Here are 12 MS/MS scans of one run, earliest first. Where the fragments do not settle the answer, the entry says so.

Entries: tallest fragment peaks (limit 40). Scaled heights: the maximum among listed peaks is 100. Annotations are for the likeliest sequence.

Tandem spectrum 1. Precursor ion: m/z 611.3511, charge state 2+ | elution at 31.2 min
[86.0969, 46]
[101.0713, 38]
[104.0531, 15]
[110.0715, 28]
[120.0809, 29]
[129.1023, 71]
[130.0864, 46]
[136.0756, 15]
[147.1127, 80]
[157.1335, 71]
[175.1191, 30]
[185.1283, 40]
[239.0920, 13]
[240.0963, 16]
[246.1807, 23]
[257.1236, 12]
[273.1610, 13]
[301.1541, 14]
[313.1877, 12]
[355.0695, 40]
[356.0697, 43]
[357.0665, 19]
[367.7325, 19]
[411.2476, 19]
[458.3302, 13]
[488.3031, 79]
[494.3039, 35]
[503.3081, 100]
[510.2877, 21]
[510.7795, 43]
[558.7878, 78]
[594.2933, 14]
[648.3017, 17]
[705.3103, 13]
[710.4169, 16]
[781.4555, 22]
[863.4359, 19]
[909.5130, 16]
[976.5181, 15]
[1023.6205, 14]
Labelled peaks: 147.1127 (y1), 246.1807 (y2), 458.3302 (y4), 710.4169 (y6), 781.4555 (y7), 909.5130 (y8), 185.1283 (b2), 313.1877 (b3), 863.4359 (b8), 976.5181 (b9), 129.1023 (y1-H2O), 130.0864 (y1-NH3), 510.2877 (y9-H2O++), 510.7795 (y9-NH3++), 157.1335 (a2), 257.1236 (int QQ), 86.0969 (L/I immonium), 101.0713 (Q immonium), 110.0715 (H immonium)
Best match: ALQQAHDVLVK
Est. probability: 0.99
Share of listed intensity explained: 50%
Precursor neutral mass: 1220.688 Da
Residues the ladder does not order: A1-L2, H6-D7

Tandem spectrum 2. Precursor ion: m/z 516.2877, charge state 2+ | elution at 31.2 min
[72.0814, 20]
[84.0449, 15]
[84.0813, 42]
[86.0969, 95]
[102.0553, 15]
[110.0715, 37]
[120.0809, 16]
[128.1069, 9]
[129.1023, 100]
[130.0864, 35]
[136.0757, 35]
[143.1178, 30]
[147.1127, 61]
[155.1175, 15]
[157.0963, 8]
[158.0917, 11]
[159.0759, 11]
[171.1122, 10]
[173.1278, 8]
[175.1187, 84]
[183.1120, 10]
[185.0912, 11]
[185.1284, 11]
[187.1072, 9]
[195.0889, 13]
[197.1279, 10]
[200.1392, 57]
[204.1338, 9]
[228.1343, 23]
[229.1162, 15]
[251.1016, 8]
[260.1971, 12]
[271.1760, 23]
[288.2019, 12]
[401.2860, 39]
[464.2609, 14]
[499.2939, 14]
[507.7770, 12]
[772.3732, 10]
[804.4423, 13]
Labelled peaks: 147.1127 (y1), 260.1971 (y2), 804.4423 (y6), 228.1343 (b2), 772.3732 (b6), 129.1023 (y1-H2O), 130.0864 (y1-NH3), 200.1392 (a2), 507.7770 (p-NH3++), 84.0813 (K-NH3 immonium), 86.0969 (L/I immonium)
Best match: NIIRDC(cam)LK
Est. probability: 0.90
Share of listed intensity explained: 47%
Precursor neutral mass: 1030.561 Da
Residues the ladder does not order: N1-I2, I3-C6

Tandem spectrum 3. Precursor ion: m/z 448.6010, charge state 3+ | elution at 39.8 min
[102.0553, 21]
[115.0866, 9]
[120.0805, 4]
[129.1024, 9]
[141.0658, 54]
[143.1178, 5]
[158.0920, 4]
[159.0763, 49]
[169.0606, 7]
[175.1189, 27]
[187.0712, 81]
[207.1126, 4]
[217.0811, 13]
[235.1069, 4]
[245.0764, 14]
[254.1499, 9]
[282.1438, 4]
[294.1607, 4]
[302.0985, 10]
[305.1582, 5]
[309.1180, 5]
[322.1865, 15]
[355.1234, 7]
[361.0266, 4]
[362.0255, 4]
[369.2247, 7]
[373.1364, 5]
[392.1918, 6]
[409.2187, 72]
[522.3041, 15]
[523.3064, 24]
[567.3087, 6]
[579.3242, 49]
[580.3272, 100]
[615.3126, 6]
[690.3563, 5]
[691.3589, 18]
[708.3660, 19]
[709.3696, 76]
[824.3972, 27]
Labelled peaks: 217.0811 (b2), 615.3126 (b5), 129.1024 (y1-H2O), 102.0553 (E immonium)
Best match: SERELLEIVKK
Est. probability: 0.60
Precursor neutral mass: 1342.781 Da
Further peaks fit a co-eluting peptide: ADEGISFR, charge 2, m/z 447.72; its peaks: 175.1189 (y1), 187.0712 (b2), 322.1865 (y2), 373.1364 (b4), 409.2187 (y3), 522.3041 (y4), 579.3242 (y5), 708.3660 (y6)

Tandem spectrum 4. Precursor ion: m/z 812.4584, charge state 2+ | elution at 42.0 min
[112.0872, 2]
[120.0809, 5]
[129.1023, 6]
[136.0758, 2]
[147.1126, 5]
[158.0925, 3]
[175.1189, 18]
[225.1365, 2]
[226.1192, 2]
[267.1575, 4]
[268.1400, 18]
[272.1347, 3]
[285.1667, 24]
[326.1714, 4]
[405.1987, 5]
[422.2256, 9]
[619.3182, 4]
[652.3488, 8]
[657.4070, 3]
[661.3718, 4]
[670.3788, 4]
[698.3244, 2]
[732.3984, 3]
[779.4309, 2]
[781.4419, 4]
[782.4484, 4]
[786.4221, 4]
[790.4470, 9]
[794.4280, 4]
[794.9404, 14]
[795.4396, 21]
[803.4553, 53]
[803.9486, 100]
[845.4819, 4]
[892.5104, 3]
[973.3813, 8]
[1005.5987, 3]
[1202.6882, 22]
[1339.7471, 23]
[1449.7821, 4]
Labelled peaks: 175.1189 (y1), 619.3182 (y6), 732.3984 (y7), 845.4819 (y8), 1202.6882 (y11), 1339.7471 (y12), 670.3788 (y12++), 285.1667 (b2), 422.2256 (b3), 779.4309 (b6), 892.5104 (b7), 1005.5987 (b8), 1449.7821 (b13), 158.0925 (y1-NH3), 272.1347 (y2-NH3), 661.3718 (y12-H2O++), 267.1575 (b2-H2O), 268.1400 (b2-NH3), 405.1987 (b3-NH3), 803.4553 (p-H2O++), 803.9486 (p-NH3++), 112.0872 (R-NH3 immonium), 120.0809 (F immonium)
Best match: QRHPFLLLGTTANR
Est. probability: 0.90
Share of listed intensity explained: 76%
Precursor neutral mass: 1622.902 Da
Residues the ladder does not order: Q1-R2, P4-L6, G9-N13

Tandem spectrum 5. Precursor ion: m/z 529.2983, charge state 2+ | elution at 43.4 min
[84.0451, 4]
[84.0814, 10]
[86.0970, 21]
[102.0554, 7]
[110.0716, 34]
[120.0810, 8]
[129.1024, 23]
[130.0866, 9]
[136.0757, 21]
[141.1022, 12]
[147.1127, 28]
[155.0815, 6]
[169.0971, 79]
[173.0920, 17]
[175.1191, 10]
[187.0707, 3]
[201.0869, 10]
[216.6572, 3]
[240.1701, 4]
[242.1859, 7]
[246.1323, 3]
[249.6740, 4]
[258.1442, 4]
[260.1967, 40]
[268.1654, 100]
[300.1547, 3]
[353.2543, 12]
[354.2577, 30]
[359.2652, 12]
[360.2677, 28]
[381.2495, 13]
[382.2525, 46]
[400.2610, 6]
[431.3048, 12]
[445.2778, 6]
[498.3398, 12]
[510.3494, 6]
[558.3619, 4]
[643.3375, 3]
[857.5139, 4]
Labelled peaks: 147.1127 (y1), 445.2778 (y4), 558.3619 (y5), 857.5139 (y8), 201.0869 (b2), 129.1024 (y1-H2O), 130.0866 (y1-NH3), 258.1442 (y2-NH3), 173.0920 (a2), 84.0451 (E-H2O immonium), 84.0814 (K-NH3 immonium), 86.0970 (L/I immonium), 102.0554 (E immonium)
Best match: AEGEIIGIQK
Est. probability: 0.90
Share of listed intensity explained: 22%
Precursor neutral mass: 1056.582 Da
Residues the ladder does not order: A1-E2, G3-I5, G7-Q9

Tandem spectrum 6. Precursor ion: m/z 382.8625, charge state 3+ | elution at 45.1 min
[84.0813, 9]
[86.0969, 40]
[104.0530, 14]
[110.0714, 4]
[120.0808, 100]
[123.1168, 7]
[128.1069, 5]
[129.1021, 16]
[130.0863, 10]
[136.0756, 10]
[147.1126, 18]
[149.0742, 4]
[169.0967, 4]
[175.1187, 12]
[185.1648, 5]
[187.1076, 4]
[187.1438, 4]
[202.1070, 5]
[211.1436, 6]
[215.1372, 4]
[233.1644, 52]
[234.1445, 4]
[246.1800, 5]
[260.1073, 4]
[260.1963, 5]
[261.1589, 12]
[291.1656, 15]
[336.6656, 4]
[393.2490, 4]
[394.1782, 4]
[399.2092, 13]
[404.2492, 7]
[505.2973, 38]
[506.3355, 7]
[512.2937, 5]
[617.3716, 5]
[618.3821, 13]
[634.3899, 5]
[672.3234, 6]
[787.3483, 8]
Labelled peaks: 175.1187 (y1), 399.2092 (y3), 512.2937 (y4), 672.3234 (y5), 336.6656 (y5++), 787.3483 (y6), 394.1782 (y6++), 261.1589 (b2), 233.1644 (a2), 86.0969 (L/I immonium), 110.0714 (H immonium), 120.0808 (F immonium)
Best match: FIVDC(cam)ISHR
Est. probability: 0.99
Share of listed intensity explained: 52%
Precursor neutral mass: 1145.566 Da
Residues the ladder does not order: F1-I2, S7-H8
Further peaks fit a co-eluting peptide: FLTLGSK, charge 2, m/z 383.23; its peaks: 147.1126 (y1), 234.1445 (y2), 291.1656 (y3), 404.2492 (y4), 505.2973 (y5), 618.3821 (y6)

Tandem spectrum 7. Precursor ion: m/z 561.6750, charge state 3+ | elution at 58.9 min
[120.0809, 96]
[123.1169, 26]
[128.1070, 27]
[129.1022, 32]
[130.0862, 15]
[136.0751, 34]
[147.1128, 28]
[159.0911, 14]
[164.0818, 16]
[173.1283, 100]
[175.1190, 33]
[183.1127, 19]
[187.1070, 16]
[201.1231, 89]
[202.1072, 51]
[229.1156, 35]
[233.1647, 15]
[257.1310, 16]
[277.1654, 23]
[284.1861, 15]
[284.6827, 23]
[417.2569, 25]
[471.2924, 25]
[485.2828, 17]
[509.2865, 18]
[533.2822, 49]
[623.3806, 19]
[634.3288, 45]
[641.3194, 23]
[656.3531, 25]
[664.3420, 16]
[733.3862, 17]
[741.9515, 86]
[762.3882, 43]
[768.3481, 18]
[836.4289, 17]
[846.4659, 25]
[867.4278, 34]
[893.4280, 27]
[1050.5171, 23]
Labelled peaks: 147.1128 (y1), 741.9515 (y12++), 201.1231 (b2), 623.3806 (b10++), 129.1022 (y1-H2O), 130.0862 (y1-NH3), 183.1127 (b2-H2O), 846.4659 (b7-NH3), 173.1283 (a2), 120.0809 (F immonium), 136.0751 (Y immonium)
Best match: SIYVRFPLLRPPPK
Est. probability: 0.60
Precursor neutral mass: 1682.003 Da
Further peaks fit a co-eluting peptide: DLMQTPNFR, charge 2, m/z 561.27; its peaks: 175.1190 (y1), 533.2822 (y4), 634.3288 (y5), 762.3882 (y6), 893.4280 (y7)

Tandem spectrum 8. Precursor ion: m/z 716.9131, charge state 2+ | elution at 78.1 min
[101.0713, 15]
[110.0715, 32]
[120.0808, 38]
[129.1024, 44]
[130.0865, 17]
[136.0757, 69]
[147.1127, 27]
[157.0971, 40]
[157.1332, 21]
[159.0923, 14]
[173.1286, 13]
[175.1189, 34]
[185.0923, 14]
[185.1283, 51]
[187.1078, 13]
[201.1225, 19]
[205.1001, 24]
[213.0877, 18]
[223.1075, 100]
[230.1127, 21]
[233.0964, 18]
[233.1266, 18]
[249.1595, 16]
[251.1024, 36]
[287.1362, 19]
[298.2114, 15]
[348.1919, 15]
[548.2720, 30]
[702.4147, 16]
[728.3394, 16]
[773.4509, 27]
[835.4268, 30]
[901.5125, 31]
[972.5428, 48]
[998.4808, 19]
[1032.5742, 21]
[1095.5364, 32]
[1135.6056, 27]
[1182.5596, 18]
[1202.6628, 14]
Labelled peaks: 175.1189 (y1), 702.4147 (y6), 773.4509 (y7), 901.5125 (y8), 972.5428 (y9), 1135.6056 (y10), 185.1283 (b2), 298.2114 (b3), 157.1332 (a2), 348.1919 (int ALY), 101.0713 (Q immonium), 136.0757 (Y immonium)
Best match: LALYAQATEALLR
Est. probability: 0.99
Share of listed intensity explained: 34%
Precursor neutral mass: 1431.812 Da
Residues the ladder does not order: L1-A2, T8-L12

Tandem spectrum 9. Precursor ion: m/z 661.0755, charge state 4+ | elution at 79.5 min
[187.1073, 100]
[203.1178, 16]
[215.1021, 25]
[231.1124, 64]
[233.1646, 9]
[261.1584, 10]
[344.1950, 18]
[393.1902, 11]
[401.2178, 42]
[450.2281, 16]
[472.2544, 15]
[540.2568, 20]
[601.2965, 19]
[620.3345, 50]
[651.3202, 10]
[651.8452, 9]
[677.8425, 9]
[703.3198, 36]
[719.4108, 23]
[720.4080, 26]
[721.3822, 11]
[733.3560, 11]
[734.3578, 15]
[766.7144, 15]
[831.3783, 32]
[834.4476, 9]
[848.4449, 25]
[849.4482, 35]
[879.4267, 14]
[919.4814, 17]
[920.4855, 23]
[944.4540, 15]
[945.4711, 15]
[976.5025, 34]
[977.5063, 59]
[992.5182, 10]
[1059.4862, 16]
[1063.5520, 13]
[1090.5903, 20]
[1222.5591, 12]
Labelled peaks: 393.1902 (y3), 540.2568 (y4), 703.3198 (y5), 831.3783 (y6), 944.4540 (y7), 1059.4862 (y8), 1222.5591 (y9), 734.3578 (y17+++), 766.7144 (y18+++), 215.1021 (b2), 187.1073 (a2)
Best match: DVEPPEHFILKNYDIQYFSMR
Est. probability: 0.99
Share of listed intensity explained: 32%
Precursor neutral mass: 2640.273 Da
Residues the ladder does not order: D1-V2, P5-N12, S19-R21

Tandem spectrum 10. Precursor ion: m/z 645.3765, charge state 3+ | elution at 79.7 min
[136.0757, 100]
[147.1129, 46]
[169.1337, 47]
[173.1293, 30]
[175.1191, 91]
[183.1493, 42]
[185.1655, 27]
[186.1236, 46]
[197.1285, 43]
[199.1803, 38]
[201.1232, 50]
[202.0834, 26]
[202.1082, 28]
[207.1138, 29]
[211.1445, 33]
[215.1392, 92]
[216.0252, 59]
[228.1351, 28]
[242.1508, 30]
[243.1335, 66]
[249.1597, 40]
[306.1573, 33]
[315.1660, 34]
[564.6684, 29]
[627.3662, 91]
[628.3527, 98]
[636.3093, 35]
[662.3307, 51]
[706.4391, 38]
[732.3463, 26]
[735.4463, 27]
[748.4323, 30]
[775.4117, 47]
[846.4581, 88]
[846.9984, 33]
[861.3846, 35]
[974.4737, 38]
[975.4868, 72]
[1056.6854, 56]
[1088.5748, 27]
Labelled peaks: 147.1129 (y1), 1056.6854 (y9), 748.4323 (y13++), 564.6684 (y15+++), 243.1335 (b2), 975.4868 (b9), 1088.5748 (b10), 215.1392 (a2), 636.3093 (int PVSNTH)
Best match: IEPVSNTHPLLVFINLK
Est. probability: 0.90
Share of listed intensity explained: 24%
Precursor neutral mass: 1933.108 Da
Residues the ladder does not order: I1-E2, P3-V4, S5-H8, L11-L16

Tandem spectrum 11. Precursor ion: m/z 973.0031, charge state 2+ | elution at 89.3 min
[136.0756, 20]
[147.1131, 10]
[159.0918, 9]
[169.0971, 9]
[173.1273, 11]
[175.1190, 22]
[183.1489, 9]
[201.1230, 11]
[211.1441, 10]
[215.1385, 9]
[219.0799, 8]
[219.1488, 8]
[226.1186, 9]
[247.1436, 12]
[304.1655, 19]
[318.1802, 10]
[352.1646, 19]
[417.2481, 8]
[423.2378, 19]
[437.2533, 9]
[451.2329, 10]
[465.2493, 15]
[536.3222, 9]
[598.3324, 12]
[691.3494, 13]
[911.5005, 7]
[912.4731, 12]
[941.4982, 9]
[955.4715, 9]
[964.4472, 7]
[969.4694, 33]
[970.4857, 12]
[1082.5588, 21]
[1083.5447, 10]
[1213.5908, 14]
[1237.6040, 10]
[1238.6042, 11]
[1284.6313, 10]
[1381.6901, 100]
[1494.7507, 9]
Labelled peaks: 175.1190 (y1), 598.3324 (y6), 969.4694 (y10), 1082.5588 (y11), 1213.5908 (y12), 1284.6313 (y13), 1381.6901 (y14), 691.3494 (y14++), 1494.7507 (y15), 247.1436 (b2), 304.1655 (b3), 451.2329 (b4), 219.1488 (a2), 423.2378 (a4), 169.0971 (int PA), 183.1489 (int LP-CO), 211.1441 (int LP), 226.1186 (int GPA), 318.1802 (int GFL), 352.1646 (int FGF), 465.2493 (int FGFL)
Best match: VFGFLPAMIGGQEGPAPTR
Est. probability: 0.99
Share of listed intensity explained: 67%
Precursor neutral mass: 1943.992 Da
Residues the ladder does not order: V1-F2, G10-E13, G14-T18

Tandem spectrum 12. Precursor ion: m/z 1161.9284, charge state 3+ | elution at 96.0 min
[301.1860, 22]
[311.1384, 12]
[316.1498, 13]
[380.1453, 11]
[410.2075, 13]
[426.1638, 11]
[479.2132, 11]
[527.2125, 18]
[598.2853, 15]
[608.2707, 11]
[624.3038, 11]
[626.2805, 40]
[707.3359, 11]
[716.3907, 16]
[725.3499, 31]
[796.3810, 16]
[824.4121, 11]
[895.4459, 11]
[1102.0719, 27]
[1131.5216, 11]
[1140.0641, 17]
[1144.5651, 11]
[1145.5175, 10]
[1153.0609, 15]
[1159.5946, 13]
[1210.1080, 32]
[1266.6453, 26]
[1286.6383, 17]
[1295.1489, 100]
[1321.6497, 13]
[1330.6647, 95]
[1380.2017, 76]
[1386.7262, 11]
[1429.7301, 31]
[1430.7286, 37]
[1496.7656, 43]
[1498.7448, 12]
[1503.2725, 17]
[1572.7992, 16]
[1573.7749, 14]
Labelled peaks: 301.1860 (y3), 716.3907 (y7), 1572.7992 (y14), 1102.0719 (y20++), 1210.1080 (y22++), 1266.6453 (y23++), 1295.1489 (y24++), 1330.6647 (y25++), 1380.2017 (y26++), 1429.7301 (y27++), 1503.2725 (y28++), 316.1498 (b3), 479.2132 (b4), 626.2805 (b5), 725.3499 (b6), 824.4121 (b7), 895.4459 (b8), 1286.6383 (y24-NH3++), 1321.6497 (y25-H2O++), 608.2707 (b5-H2O), 707.3359 (b6-H2O), 598.2853 (a5), 311.1384 (int YF), 380.1453 (int TDY), 410.2075 (int YFV), 426.1638 (int DYF), 527.2125 (int TDYF)
Best match: VTDYFVVAGLTDTSTLLDQEINRTDTNSIGPK
Est. probability: 0.90
Share of listed intensity explained: 76%
Precursor neutral mass: 3482.763 Da
Residues the ladder does not order: V1-D3, T11-D12, T13-D18, Q19-D25, T26-I29, G30-K32

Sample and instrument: Origin (species): Mus musculus. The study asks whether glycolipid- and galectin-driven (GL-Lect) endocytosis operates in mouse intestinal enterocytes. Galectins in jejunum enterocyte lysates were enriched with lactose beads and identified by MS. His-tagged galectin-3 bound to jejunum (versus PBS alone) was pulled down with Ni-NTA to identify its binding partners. Sample conditions: strain: C57BL/6; material: jejunum enterocytes. The peptides result from digestion with trypsin. Fragmented using HCD.